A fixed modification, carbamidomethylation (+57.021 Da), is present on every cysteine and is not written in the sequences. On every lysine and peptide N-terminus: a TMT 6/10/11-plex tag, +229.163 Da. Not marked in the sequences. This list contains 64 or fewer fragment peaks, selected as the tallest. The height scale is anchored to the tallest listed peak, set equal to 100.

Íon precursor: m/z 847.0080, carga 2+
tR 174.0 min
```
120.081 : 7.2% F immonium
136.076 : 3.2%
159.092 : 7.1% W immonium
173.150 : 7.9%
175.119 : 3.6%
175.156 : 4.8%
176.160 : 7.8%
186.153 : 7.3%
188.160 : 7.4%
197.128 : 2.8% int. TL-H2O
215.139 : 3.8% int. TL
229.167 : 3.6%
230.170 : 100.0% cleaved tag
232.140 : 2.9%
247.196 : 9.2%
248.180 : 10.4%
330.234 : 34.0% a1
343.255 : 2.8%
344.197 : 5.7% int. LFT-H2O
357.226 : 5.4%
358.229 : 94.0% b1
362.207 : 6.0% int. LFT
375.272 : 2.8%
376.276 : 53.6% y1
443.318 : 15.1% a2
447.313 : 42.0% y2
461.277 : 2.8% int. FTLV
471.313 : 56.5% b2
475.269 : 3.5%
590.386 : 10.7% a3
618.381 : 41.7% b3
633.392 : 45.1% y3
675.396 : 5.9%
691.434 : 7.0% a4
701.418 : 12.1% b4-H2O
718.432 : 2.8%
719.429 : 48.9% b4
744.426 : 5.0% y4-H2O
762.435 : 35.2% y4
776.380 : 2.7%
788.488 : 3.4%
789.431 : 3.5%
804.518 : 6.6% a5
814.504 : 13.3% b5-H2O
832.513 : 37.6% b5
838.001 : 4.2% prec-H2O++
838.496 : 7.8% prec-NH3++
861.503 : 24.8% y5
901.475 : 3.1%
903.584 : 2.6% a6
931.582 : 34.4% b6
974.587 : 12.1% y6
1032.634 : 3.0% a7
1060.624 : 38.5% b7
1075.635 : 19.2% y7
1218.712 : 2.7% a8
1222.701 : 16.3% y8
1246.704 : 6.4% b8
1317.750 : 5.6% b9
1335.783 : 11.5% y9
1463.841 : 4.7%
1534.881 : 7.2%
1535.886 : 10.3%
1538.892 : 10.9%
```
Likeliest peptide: QLFTLVEWAK
Certainty: very strong, 99%
Lower-ranked matches: nothing close
Mods: only the fixed ones
Matched intensity: 87%
Bond coverage: 9 of 9
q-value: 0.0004
Order not shown by the fragments: none

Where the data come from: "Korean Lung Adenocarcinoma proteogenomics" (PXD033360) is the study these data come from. In terms of species, the sample is from Homo sapiens. Conditions of this sample: material: lung tissue; clinical group: never-smoker lung adenocarcinoma without EGFR or ALK alteration; extract: tryptic peptides, high-pH reversed-phase fraction, global proteome; fraction: 2. enzyme=trypsin. These are HCD spectra acquired on Q Exactive.